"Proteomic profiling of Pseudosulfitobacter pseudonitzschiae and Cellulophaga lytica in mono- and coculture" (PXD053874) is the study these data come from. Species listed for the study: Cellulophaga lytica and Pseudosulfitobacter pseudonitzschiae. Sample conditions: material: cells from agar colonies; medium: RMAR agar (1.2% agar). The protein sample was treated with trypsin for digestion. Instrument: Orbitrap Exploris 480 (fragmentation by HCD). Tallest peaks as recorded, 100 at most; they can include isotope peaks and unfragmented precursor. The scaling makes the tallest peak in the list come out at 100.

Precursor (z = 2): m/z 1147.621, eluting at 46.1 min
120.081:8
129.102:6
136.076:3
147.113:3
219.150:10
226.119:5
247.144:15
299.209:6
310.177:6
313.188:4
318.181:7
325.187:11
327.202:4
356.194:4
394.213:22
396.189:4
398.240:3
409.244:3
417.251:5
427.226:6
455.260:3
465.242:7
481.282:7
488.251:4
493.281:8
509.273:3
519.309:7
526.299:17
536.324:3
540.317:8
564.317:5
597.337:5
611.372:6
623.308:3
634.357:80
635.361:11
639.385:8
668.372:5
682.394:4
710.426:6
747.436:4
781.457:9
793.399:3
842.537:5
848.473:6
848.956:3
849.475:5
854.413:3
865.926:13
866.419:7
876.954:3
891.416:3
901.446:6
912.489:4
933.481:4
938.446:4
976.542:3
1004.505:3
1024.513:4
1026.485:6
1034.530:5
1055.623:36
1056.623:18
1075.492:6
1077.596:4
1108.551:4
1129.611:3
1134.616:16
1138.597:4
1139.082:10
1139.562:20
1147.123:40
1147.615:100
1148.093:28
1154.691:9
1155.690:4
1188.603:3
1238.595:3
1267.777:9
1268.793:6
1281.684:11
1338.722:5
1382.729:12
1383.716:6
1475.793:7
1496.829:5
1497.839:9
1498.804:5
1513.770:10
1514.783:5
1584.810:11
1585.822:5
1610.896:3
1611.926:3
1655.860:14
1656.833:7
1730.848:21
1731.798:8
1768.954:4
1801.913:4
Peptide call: VGGIQAIAAMTFGTQTIPQVYK (very strong, 99%)
Elemental formula: C104H168N26O30S; Matched intensity: 44%; Bonds covered: 16 of 21; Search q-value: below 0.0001; Protein's organism: Cellulophaga lytica; Neutral mass: 2293.227 Da
Assignments:
- 147.113: y1
- 310.177: y2
- 409.244: y3
- 634.357: y5
- 747.436: y6
- 976.542: y8
- 1077.596: y9
- 1134.616: y10
- 1281.684: y11
- 1382.729: y12
- 1513.770: y13
- 1584.810: y14
- 1655.860: y15
- 327.202: b4
- 455.260: b5
- 526.299: b6
- 639.385: b7
- 710.426: b8
- 781.457: b9
- 912.489: b10
- 509.273: b6-NH3
- 129.102: a2
- 299.209: a4
- 1138.597: parent-H2O++
- 1147.615: parent++
- 313.188: internal IQA
- 325.187: internal PQV
- 356.194: internal GGIQ
- 488.251: internal PQVY
- 120.081: F immonium
- 136.076: Y immonium
- 635.361: y5 isotope
- 1514.783: y13 isotope
- 1585.822: y14 isotope